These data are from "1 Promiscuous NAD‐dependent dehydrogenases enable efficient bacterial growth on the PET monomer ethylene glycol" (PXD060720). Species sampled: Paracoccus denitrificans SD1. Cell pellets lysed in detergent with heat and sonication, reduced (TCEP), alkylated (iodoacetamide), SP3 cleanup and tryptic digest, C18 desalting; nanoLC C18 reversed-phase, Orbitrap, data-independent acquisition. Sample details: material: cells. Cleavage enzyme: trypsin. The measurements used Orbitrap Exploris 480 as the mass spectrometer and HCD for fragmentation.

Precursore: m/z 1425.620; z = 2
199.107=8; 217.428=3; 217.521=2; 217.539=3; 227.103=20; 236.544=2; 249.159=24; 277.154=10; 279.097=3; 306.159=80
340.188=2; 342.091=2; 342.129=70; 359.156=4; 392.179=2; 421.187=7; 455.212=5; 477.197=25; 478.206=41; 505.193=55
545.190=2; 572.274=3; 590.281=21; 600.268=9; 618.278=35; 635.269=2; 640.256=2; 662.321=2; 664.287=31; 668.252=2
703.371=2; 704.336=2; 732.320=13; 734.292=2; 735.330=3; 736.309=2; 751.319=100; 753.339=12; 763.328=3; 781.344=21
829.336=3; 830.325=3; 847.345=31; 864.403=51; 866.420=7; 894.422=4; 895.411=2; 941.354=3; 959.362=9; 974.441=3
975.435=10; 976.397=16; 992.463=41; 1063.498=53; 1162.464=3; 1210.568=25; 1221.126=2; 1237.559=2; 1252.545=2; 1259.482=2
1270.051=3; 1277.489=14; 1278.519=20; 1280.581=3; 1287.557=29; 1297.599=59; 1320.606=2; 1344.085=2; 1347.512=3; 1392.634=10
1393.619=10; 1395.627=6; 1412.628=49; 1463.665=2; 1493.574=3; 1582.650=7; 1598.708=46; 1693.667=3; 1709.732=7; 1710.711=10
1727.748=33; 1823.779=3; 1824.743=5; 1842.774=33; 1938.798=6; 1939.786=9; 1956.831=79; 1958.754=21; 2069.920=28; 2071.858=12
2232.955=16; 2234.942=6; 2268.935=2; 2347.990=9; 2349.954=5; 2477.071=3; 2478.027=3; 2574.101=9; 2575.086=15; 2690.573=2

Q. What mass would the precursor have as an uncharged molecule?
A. 2849.225 Da, from (m/z − 1.00728) × 2.

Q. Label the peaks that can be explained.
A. y2 +MR at 306.16; y3 +D at 421.19; y4 +G at 478.21; y5 +W at 664.29; y6 +S at 751.32; y7 +L at 864.40; y8 +Q at 992.46; y9 +A at 1063.50; y10 +F at 1210.57; y11 +S at 1297.60; y12 +D at 1412.63; y13 +W at 1598.71; y14 +E at 1727.75; y15 +D at 1842.77; y16 +N at 1956.83; y17 +I at 2069.92; y18 +Y at 2232.96; y19 +D at 2347.99; y21 +PE at 2574.10; y21^2 at 1287.56; y22^2 +L at 1344.09; b2 +YL at 277.15; b5 +PED at 618.28; b6 +Y at 781.34; b7 +I at 894.42; b10 +NDE at 1252.55; y6-NH3 at 734.29; y8-NH3 at 975.44; y11-NH3 at 1280.58; y14-H2O at 1709.73; y14-NH3 at 1710.71; y16-H2O at 1938.80; y16-NH3 at 1939.79; b5-H2O at 600.27; b6-H2O at 763.33; a2 at 249.16; a5 at 590.28; int PE-CO at 199.11; int PE at 227.10; int DY at 279.10; int LPE at 340.19; int PED at 342.13; int DYI at 392.18; int LPED at 455.21; int PEDY at 505.19; int PEDYIN at 732.32; y21 isotope at 2575.09

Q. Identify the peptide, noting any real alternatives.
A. YLPEDYINDEWDSFAQLSWGDMR (0.99)

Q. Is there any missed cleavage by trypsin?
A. None.

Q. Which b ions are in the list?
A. b2, b5, b6, b7 and b10.

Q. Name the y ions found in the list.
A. y2, y3, y4, y5, y6, y7, y8, y9, y10, y11, y12, y13, y14, y15, y16, y17, y18, y19, y21 and y22.

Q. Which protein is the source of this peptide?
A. Glucose-methanol-choline oxidoreductase (Pden_4710, A1BB77), residues 48 to 70.